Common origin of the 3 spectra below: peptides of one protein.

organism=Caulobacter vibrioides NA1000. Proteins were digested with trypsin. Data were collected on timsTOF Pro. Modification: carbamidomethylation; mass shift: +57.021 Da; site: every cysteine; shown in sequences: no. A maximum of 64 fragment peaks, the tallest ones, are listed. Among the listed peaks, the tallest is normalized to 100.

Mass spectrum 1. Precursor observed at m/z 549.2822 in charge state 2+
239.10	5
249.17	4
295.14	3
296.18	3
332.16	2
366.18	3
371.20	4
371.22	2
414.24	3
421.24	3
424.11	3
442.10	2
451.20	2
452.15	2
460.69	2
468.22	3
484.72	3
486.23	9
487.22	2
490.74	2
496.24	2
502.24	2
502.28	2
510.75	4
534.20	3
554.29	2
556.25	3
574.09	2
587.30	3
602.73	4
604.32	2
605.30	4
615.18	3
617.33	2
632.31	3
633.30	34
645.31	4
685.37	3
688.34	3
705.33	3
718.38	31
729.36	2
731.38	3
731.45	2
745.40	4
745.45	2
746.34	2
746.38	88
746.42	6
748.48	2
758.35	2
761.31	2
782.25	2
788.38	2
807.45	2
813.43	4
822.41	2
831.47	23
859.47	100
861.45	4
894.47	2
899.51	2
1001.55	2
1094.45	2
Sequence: RVDDFILYG (confident)
Ion assignments: 859.47 is b7 | 746.38 is b6 | 633.30 is b5 | 718.38 is a6 | 831.47 is a7 | 486.23 is b4 | 239.10 is y2 | 605.30 is a5 | 371.20 is b3 | 468.22 is b4-H2O | 729.36 is b6-NH3

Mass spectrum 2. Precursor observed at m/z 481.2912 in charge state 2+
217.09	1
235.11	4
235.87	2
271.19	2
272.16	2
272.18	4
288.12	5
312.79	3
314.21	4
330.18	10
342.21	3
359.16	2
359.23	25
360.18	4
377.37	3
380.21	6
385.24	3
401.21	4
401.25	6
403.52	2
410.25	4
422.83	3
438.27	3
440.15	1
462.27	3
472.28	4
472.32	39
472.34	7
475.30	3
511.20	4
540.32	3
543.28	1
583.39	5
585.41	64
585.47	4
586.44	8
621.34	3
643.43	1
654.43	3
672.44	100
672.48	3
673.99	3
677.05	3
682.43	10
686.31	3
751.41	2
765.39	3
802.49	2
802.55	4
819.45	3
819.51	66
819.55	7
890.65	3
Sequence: AAFSILAIR (confident)
Ion assignments: 672.44 is y6 | 819.51 is y7 | 585.41 is y5 | 472.32 is y4 | 359.23 is y3 | 401.25 is y7-H2O^2 | 314.21 is int(SIL) | 235.11 is int(FS) | 385.24 is int(SILA) | 654.43 is y6-H2O

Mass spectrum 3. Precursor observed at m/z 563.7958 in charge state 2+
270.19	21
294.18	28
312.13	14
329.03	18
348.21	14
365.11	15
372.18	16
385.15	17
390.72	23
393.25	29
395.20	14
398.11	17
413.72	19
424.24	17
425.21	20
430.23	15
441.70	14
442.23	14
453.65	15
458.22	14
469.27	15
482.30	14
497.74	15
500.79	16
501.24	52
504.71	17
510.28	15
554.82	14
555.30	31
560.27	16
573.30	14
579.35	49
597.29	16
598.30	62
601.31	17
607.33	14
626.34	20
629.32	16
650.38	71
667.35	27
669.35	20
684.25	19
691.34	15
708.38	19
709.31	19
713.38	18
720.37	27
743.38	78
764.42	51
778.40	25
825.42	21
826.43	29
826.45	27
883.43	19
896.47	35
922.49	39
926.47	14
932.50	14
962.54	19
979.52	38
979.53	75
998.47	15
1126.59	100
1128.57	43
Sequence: FGGTNASVVFK (confident)
Ion assignments: 650.38 is y6 | 764.42 is y7 | 579.35 is y5 | 922.49 is y9 | 979.52 is y10 | 393.25 is y3 | 294.18 is y2 | 424.24 is y8-H2O^2

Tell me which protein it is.
3-oxoacyl-[acyl-carrier-protein] synthase 2 (CCNA_01750, A0A0H3CA77).

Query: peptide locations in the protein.
RVDDFILYG (82-90), AAFSILAIR (364-372), FGGTNASVVFK (413-423).

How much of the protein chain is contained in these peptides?
They cover 29 of 426 residues (7%).